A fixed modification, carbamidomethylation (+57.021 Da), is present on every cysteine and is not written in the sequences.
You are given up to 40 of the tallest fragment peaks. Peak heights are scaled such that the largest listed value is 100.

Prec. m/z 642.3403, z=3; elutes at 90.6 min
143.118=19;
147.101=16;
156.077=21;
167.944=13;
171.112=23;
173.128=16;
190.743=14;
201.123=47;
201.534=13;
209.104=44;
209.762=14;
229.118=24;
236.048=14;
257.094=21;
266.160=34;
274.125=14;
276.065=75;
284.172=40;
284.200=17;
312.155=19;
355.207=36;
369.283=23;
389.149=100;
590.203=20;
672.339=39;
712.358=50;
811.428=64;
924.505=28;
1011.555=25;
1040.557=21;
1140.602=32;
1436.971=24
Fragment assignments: int LG-CO (143.118), int LG (171.112), int SL-CO (173.128), int SL (201.123), int AH (209.104), int DI (229.118), y(2)-H2O (266.160), b(2) (274.125), int CD (276.065), y(2) (284.172), y(3) (355.207), b(3) (389.149), b(6) (672.339), y(6) (712.358), y(7) (811.428), y(8) (924.505), y(9) (1011.555), y(10) (1140.602)
Peptide call: ICDILGLESLVDEIAHK
Est. probability: 99%
PTMs: only the fixed ones; Formula: C84H141N21O28S; Calculated monoisotopic mass: 1923.9976 Da; Precursor error: +0.8 ppm; Share of listed intensity explained: 74%; Backbone bonds with an ion: 10 of 16; Species: Madurella mycetomatis; Neutral mass: 1923.999 Da; Order taken from the database: I1-C2, I4-G6, D12-I14, H16-K17

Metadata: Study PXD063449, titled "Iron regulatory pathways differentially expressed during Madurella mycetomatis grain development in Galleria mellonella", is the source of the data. In terms of species, the sample is from Madurella mycetomatis. Recorded for this sample: strain: MM55; material: mycelia; treatment: iron limitation; time: 7 days; medium: iron-deplete yeast nitrogen base with glucose and glutamine, pH 6.5; extract: SDS lysate, FASP tryptic digest. Digestion was done with trypsin. Run on Q Exactive, fragmented with HCD.